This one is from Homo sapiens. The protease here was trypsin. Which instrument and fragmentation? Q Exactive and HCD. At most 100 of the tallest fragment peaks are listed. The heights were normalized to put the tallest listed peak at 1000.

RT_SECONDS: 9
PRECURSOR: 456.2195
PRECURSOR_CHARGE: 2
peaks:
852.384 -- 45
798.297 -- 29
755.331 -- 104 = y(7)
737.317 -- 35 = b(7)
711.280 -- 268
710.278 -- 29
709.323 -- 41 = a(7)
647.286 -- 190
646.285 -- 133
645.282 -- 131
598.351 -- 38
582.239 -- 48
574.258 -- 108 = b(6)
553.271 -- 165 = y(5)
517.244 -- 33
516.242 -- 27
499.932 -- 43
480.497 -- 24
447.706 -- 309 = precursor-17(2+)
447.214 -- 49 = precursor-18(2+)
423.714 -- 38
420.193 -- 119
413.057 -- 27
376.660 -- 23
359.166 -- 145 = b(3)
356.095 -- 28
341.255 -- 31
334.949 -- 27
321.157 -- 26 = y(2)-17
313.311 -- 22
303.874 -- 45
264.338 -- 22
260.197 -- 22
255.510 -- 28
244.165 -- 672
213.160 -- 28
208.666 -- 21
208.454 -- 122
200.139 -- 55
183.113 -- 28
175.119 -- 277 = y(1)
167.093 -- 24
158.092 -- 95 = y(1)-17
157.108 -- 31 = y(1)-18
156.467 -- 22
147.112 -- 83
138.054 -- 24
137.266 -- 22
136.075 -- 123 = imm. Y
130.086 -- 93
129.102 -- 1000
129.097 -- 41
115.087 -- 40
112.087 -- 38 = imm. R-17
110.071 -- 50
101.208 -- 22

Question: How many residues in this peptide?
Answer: 8 residues in total.

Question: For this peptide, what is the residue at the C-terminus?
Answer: Arginine, written R.

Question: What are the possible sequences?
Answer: RSDAGSYR
Match confidence: fairly confident

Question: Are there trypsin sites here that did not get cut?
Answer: 1 missed, following R1.